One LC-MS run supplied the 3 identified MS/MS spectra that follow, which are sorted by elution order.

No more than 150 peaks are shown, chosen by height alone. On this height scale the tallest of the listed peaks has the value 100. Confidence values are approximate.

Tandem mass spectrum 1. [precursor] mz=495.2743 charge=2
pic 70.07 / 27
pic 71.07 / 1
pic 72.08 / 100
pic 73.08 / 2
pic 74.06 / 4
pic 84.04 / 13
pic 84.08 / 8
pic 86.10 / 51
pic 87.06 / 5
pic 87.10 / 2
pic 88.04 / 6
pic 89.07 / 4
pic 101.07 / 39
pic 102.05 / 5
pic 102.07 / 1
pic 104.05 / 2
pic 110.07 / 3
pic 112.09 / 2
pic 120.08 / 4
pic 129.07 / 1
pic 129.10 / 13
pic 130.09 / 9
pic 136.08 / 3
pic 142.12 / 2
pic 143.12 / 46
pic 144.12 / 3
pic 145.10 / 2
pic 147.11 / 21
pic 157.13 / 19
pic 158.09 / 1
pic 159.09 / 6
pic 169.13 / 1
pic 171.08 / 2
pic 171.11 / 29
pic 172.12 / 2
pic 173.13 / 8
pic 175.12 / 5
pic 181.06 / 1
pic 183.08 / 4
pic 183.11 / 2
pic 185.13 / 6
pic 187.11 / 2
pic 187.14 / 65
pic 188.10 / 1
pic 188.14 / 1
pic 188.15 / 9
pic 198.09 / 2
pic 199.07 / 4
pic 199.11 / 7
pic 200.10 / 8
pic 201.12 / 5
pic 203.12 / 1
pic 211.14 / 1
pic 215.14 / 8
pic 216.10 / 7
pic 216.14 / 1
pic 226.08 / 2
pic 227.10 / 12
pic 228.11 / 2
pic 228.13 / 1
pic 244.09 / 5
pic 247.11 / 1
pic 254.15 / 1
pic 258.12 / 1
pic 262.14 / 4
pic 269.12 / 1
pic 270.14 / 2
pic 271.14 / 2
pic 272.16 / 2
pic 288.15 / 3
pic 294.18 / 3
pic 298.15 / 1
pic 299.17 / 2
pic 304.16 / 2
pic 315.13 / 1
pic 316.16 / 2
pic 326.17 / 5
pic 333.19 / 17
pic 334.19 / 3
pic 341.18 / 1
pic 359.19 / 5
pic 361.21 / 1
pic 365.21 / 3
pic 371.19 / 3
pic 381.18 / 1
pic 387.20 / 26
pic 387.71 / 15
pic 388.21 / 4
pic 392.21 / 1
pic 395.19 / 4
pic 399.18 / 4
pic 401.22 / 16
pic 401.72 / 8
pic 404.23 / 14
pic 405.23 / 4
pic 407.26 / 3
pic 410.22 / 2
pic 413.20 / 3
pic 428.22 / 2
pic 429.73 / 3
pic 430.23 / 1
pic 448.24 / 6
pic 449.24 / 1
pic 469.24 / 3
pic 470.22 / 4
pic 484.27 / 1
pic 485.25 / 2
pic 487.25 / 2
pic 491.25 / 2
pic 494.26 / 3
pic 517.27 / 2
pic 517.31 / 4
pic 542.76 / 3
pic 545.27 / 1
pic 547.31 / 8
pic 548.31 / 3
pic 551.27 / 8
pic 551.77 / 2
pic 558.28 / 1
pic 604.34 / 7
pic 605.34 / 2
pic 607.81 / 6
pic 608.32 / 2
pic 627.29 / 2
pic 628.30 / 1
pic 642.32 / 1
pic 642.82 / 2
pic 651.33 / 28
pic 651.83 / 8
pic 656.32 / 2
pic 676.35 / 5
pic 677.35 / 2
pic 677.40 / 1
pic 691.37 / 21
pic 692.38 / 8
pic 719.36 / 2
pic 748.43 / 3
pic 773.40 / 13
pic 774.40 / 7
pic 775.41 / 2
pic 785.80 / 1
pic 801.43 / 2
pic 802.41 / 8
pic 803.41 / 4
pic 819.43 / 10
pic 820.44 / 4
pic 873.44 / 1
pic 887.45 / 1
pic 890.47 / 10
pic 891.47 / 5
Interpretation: VAQSSLAWK
Confidence: 0.99
Mods: none | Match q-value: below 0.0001 | Stretches of unproven order: none
Peak labels: 72.08 -> immonium V; 73.08 -> immonium V+i; 84.04 -> immonium Q-17; 84.08 -> immonium K-17; 86.10 -> immonium L/I; 87.10 -> immonium L/I+i; 101.07 -> immonium Q; 102.07 -> immonium Q+i; 129.10 -> y1-18; 130.09 -> y1-17; 143.12 -> a2; 144.12 -> a2+i; 147.11 -> y1; 157.13 -> internal LA-28; 159.09 -> immonium W; 171.11 -> b2; 172.12 -> b2+i; 173.13 -> internal SL-28; 183.11 -> internal SL-18; 185.13 -> internal LA; 188.10 -> internal QS-28; 198.09 -> internal QS-18; 200.10 -> internal AQ; 201.12 -> internal SL; 216.10 -> internal QS; 254.15 -> internal SLA-18; 258.12 -> internal AW; 270.14 -> internal SSL-18; 272.16 -> internal SLA; 288.15 -> internal SSL; 299.17 -> b3; 316.16 -> y2-17; 333.19 -> y2; 334.19 -> y2+i; 359.19 -> internal SSLA; 387.20 -> y3-17; 388.21 -> y3-17+i; 401.22 -> y7-18^2; 401.72 -> y7-18^2+i; 404.23 -> y3; 405.23 -> y3+i; 410.22 -> y7^2; 517.31 -> y4; 604.34 -> y5; 605.34 -> y5+i; 691.37 -> y6; 692.38 -> y6+i; 801.43 -> y7-18; 802.41 -> y7-17; 803.41 -> y7-17+i; 819.43 -> y7; 820.44 -> y7+i; 873.44 -> y8-17; 890.47 -> y8; 891.47 -> y8+i

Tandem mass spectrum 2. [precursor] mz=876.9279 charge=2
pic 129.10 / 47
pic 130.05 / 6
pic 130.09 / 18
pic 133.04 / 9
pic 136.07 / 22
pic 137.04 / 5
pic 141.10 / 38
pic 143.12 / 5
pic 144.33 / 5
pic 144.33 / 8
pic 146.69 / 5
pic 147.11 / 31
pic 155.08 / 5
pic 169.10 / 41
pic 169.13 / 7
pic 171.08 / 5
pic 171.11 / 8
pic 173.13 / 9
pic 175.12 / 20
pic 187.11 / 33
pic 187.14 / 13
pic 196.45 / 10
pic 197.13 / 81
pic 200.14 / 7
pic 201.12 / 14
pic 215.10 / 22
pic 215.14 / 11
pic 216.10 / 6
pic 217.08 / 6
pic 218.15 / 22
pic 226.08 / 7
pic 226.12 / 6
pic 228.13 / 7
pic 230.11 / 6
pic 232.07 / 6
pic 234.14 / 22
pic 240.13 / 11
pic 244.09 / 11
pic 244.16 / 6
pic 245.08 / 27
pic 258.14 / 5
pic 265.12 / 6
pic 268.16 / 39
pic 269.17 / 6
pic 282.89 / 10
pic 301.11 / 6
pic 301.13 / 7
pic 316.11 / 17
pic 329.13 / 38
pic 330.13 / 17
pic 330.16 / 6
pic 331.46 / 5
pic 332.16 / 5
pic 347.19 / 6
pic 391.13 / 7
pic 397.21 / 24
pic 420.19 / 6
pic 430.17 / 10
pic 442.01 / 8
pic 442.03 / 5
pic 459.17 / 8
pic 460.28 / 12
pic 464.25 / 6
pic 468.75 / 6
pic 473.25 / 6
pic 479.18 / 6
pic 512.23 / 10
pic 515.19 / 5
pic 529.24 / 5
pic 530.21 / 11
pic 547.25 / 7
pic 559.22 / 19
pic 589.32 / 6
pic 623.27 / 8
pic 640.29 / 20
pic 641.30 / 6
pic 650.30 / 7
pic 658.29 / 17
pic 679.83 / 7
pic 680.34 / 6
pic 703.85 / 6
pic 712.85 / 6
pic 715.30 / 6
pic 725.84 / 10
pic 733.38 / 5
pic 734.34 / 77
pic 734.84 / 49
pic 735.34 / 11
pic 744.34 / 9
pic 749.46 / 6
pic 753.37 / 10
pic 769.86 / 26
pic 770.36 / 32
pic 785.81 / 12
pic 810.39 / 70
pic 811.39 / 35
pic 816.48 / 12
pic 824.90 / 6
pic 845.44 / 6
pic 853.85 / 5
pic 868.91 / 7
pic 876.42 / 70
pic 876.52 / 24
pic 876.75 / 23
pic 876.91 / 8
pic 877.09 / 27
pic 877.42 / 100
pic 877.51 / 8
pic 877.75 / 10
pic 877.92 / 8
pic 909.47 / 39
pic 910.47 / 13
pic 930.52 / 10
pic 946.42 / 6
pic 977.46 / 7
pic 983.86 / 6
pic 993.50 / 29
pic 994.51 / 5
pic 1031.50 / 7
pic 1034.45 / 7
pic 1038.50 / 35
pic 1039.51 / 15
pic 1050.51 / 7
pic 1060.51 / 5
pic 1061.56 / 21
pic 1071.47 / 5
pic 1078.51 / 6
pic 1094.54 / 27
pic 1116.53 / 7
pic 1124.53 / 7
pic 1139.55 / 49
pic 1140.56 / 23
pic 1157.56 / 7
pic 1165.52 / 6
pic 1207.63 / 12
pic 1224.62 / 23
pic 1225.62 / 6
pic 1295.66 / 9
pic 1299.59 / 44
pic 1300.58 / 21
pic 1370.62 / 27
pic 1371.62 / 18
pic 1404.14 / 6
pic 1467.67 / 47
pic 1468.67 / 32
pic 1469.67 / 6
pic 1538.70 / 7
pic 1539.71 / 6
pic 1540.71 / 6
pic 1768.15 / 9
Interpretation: LTAPAC(cam)TEVGLQDYSK
Confidence: 0.99
Mods: carbamidomethylation on C6 | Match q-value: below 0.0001 | Stretches of unproven order: L1-T2
Peak labels: 129.10 -> y1-18; 130.09 -> y1-17; 133.04 -> immonium C(cam); 136.07 -> immonium Y; 141.10 -> internal AP-28; 143.12 -> internal GL-28; 147.11 -> y1; 169.10 -> internal AP; 171.11 -> internal GL; 187.14 -> a2; 197.13 -> b2-18; 215.14 -> b2; 216.10 -> internal QD-28; 232.07 -> internal AC(cam); 234.14 -> y2; 240.13 -> internal APA; 244.09 -> internal QD; 268.16 -> b3-18; 269.17 -> b3-18+i; 329.13 -> internal PAC(cam); 330.16 -> internal TEV; 391.13 -> internal C(cam)TE; 397.21 -> y3; 430.17 -> internal PAC(cam)T; 512.23 -> y4; 559.22 -> internal PAC(cam)TE; 623.27 -> y5-17; 640.29 -> y5; 641.30 -> y5+i; 650.30 -> y11^2; 658.29 -> internal PAC(cam)TEV; 734.34 -> y13^2; 734.84 -> y13^2+i; 735.34 -> y13^2+2i; 753.37 -> y6; 769.86 -> y14^2; 770.36 -> y14^2+i; 810.39 -> y7; 811.39 -> y7+i; 909.47 -> y8; 910.47 -> y8+i; 1038.50 -> y9; 1039.51 -> y9+i; 1139.55 -> y10; 1140.56 -> y10+i; 1299.59 -> y11; 1300.58 -> y11+i; 1370.62 -> y12; 1371.62 -> y12+i; 1467.67 -> y13; 1468.67 -> y13+i; 1469.67 -> y13+2i; 1538.70 -> y14; 1539.71 -> y14+i; 1540.71 -> y14+2i
Further peaks fit a co-eluting peptide: DVDEAYMNKVELEAK (2+), giving 215.10 -> b2; 218.15 -> y2; 330.13 -> b3; 347.19 -> y3; 459.17 -> b4; 460.28 -> y4; 530.21 -> b5; 589.32 -> y5; 816.48 -> y7; 930.52 -> y8; 1061.56 -> y9; 1224.62 -> y10; 1295.66 -> y11

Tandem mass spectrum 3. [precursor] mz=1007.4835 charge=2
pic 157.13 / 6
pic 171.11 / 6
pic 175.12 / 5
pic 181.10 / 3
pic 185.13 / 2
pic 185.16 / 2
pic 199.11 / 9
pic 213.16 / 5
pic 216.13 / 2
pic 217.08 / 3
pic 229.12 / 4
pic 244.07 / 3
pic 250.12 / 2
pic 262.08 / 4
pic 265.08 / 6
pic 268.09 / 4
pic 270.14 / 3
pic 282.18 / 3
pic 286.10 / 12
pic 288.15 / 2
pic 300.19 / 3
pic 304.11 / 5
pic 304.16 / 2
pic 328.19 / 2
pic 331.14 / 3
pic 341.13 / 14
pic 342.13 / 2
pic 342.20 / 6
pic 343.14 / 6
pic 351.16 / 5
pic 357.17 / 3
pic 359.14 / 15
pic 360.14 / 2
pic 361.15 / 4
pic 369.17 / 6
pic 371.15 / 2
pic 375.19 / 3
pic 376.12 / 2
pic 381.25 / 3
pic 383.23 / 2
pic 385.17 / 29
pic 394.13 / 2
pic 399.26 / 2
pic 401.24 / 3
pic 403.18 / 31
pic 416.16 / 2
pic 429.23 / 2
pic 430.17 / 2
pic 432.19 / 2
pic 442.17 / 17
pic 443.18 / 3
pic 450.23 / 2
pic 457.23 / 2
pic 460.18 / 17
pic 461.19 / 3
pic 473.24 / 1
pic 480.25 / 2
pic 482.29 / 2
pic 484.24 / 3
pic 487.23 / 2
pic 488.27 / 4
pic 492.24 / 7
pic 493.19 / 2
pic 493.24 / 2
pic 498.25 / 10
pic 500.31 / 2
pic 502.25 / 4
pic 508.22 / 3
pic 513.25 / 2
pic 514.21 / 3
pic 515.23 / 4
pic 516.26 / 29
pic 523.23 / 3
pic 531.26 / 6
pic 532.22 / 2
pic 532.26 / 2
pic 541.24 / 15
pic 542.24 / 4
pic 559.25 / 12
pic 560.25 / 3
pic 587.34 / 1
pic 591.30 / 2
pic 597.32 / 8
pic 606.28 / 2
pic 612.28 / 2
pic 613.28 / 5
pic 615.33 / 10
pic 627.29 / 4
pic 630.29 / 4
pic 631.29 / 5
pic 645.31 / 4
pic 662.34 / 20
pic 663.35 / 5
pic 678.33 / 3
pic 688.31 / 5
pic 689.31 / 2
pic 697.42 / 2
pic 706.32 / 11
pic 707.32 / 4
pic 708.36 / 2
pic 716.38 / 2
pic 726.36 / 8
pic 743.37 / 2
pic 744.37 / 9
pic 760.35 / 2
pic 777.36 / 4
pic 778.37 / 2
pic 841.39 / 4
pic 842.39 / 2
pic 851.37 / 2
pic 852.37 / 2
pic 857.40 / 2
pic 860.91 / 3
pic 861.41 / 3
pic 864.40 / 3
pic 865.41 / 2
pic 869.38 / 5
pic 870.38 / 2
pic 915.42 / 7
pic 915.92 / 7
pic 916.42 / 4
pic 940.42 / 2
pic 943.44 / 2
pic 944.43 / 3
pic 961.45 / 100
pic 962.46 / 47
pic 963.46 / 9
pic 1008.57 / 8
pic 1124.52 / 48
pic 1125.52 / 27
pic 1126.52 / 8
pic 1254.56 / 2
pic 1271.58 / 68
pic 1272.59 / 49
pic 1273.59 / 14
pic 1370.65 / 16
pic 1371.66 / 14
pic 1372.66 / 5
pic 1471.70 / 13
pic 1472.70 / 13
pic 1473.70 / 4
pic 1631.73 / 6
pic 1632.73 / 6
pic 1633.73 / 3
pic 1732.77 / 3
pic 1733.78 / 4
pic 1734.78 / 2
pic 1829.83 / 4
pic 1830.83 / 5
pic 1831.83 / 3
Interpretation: AIPTC(cam)TVFYPSDAVSTER
Confidence: 0.99
Mods: carbamidomethylation on C5 | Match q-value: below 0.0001 | Stretches of unproven order: A1-I2, S15-T16
Peak labels: 157.13 -> a2; 171.11 -> internal AV; 175.12 -> y1; 181.10 -> internal PT-18; 185.13 -> b2; 199.11 -> internal PT; 244.07 -> internal TC(cam)-18; 262.08 -> internal TC(cam); 270.14 -> internal VST-18; 282.18 -> b3; 288.15 -> internal VST; 304.16 -> y2; 341.13 -> internal PTC(cam)-18; 342.13 -> internal PTC(cam)-18+i; 343.14 -> internal C(cam)TV-18; 359.14 -> internal PTC(cam); 360.14 -> internal PTC(cam)+i; 361.15 -> internal C(cam)TV; 371.15 -> internal PSDA; 383.23 -> b4; 460.18 -> internal PTC(cam)T; 461.19 -> internal PTC(cam)T+i; 492.24 -> y4; 493.24 -> y4+i; 508.22 -> internal C(cam)TVF; 559.25 -> internal PTC(cam)TV; 560.25 -> internal PTC(cam)TV+i; 591.30 -> y5; 627.29 -> y11-18^2; 662.34 -> y6; 663.35 -> y6+i; 706.32 -> internal PTC(cam)TVF; 707.32 -> internal PTC(cam)TVF+i; 743.37 -> b7; 777.36 -> y7; 778.37 -> y7+i; 864.40 -> y8; 865.41 -> y8+i; 915.42 -> y16^2; 915.92 -> y16^2+i; 916.42 -> y16^2+2i; 943.44 -> y9-18; 944.43 -> y9-17; 961.45 -> y9; 962.46 -> y9+i; 963.46 -> y9+2i; 1124.52 -> y10; 1125.52 -> y10+i; 1126.52 -> y10+2i; 1254.56 -> y11-17; 1271.58 -> y11; 1272.59 -> y11+i; 1273.59 -> y11+2i; 1370.65 -> y12; 1371.66 -> y12+i; 1372.66 -> y12+2i; 1471.70 -> y13; 1472.70 -> y13+i; 1473.70 -> y13+2i; 1631.73 -> y14; 1632.73 -> y14+i; 1633.73 -> y14+2i; 1732.77 -> y15; 1733.78 -> y15+i; 1734.78 -> y15+2i; 1829.83 -> y16; 1830.83 -> y16+i; 1831.83 -> y16+2i

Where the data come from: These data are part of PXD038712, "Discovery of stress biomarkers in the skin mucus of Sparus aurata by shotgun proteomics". This sample is of Sparus aurata origin. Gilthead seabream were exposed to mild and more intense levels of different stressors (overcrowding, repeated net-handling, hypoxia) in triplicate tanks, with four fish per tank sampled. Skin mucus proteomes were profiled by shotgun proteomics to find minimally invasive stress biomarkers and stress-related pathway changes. Sample conditions: material: skin mucus; treatment: hypoxia. The proteins were cleaved with trypsin. The data come from Q Exactive.